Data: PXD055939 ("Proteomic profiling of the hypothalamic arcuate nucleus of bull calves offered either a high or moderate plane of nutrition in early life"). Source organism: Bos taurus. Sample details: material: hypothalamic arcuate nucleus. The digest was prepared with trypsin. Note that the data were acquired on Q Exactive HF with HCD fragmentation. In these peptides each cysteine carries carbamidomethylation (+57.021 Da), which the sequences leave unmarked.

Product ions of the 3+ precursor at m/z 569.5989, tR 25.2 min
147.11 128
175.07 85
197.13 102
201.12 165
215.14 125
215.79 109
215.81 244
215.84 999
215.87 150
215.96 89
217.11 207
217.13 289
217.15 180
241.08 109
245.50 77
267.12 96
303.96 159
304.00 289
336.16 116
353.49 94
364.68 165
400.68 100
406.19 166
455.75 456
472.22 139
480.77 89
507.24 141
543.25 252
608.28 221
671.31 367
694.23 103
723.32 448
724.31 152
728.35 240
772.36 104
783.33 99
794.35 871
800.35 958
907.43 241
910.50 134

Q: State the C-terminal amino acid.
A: Lysine (K)

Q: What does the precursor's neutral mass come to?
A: 1705.775 Da, i.e. (m/z − 1.00728) × 3.

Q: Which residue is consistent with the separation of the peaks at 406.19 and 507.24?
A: A gap of 101.05 fits threonine (T), residue mass 101.05.

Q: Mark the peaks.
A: 147.11 [y1 +K], 406.19 [y4 +SGD], 507.24 [y5 +T], 608.28 [y6 +T], 723.32 [y7 +D], 794.35 [y8 +A], 907.43 [y9 +I], 472.22 [b4], 543.25 [b5 +A], 671.31 [b6 +Q], 336.16 [b6^2+], 800.35 [b7 +E], 400.68 [b7^2+], 783.33 [b7-NH3], 772.36 [a7]

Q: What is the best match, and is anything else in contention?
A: AREDAQEIADTTSGDK
Conf.: 0.99

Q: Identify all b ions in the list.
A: b4, b5, b6 and b7.

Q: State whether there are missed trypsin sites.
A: 1 in total, after R2.

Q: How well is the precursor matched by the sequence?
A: We calculate m/z 569.5991, so the error is -0.4 ppm.